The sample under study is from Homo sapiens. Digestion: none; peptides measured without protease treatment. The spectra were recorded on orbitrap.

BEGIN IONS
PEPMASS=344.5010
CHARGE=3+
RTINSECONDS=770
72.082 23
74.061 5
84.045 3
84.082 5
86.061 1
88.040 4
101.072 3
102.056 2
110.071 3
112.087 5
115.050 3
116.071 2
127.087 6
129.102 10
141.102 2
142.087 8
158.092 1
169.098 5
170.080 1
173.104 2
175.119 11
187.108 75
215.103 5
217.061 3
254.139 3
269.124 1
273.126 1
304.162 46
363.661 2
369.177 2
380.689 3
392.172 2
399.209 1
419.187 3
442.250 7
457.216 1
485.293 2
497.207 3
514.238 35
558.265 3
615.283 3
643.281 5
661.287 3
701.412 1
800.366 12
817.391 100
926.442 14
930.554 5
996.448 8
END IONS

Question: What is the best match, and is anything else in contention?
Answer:
1. DVGGQRDER - very strong

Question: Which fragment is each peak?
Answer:
m/z 817.391: y7
m/z 187.108: a2
m/z 304.162: y2
m/z 72.082: imm(V)
m/z 800.366: y7-17
m/z 175.119: y1
m/z 215.103: b2
m/z 112.087: imm(R-17)
m/z 88.040: a1
m/z 84.045: imm(E-18)
m/z 419.187: y3
m/z 380.689: y6^2
m/z 115.050: internal GG
m/z 558.265: y4-17
m/z 101.072: imm(Q)
m/z 102.056: imm(E)
m/z 158.092: y1-17
m/z 457.216: internal GQRD
m/z 399.209: internal GGQR